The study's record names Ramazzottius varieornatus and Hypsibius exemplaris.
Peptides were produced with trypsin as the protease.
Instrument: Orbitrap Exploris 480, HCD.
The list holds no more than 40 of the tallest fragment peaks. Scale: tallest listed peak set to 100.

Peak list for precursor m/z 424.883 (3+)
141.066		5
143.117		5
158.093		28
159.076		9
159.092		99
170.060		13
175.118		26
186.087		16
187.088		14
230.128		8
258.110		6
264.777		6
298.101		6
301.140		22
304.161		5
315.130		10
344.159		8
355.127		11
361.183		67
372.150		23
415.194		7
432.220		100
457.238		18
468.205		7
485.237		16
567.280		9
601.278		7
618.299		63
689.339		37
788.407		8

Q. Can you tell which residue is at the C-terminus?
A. Residue: arginine (R).

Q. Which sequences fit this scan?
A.
#1 NAEGIVAWAGER: 99%

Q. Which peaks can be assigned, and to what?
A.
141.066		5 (none)
143.117		5 (none)
158.093		28 (a2)
159.076		9 (none)
159.092		99 (immonium W)
170.060		13 (none)
175.118		26 (y1)
186.087		16 (b2)
187.088		14 (none)
230.128		8 (none)
258.110		6 (internal AEG)
264.777		6 (none)
298.101		6 (b3-NH3)
301.140		22 (y5-NH3++)
304.161		5 (y2)
315.130		10 (b3)
344.159		8 (y3-NH3)
355.127		11 (b4-NH3)
361.183		67 (y3)
372.150		23 (b4)
415.194		7 (y4-NH3)
432.220		100 (y4)
457.238		18 (a5)
468.205		7 (b5-NH3)
485.237		16 (b5)
567.280		9 (b6-NH3)
601.278		7 (y5-NH3)
618.299		63 (y5)
689.339		37 (y6)
788.407		8 (y7)

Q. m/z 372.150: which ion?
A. The peak at m/z 372.150 is b4: the first 4 residues (NAEG), charge 1+.

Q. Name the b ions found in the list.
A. b2, b3, b4 and b5.

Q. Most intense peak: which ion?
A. The ion observed at m/z 432.220 is y4. It represents the last 4 residues (AGER), charge 1+.

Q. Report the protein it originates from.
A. protein disulfide-isomerase (RvY_09994-1, A0A1D1VBA8, Ramazzottius varieornatus), residues 269 to 280.